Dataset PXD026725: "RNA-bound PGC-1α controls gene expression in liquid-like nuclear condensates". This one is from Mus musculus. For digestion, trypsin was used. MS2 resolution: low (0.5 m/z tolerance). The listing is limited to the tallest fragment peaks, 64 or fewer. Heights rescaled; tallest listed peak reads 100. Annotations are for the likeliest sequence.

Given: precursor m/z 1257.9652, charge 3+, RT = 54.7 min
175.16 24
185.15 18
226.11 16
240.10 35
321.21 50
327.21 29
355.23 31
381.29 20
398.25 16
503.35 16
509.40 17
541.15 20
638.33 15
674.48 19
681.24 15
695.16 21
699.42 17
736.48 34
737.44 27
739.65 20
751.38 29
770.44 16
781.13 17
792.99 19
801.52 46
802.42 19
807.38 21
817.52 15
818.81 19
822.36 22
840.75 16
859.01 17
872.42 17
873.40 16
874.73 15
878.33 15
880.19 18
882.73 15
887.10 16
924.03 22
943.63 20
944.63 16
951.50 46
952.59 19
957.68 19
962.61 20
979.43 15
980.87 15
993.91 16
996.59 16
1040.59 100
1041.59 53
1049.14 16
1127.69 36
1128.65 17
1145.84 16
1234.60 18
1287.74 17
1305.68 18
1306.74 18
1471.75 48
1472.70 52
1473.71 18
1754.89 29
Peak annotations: y1 175.16, y4 503.35, y8 801.52, y9 872.42, y10 943.63, y11 1040.59, y12 1127.69, y15 1471.75, y15++ 736.48, y18 1754.89, b2 185.15, b6 638.33, b7 751.38, b9 951.50, b12 1305.68, y13 or b12-H2O 1287.74, y8 iso1 802.42, b9 iso1 952.59, y11 iso1 1041.59, y12 iso1 1128.65, b12 iso1 1306.74, y15 iso1 1472.70
Call: ALEKPVLAEPQEPAASVDTAGPEPSC(cam)SPAAGAAVLSQR [90%]
Formula: C161H263N45O57S
Error: -1.3 ppm
Explained intensity: 46%
Bond coverage: 14 of 37
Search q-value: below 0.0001
Taxon: Mus musculus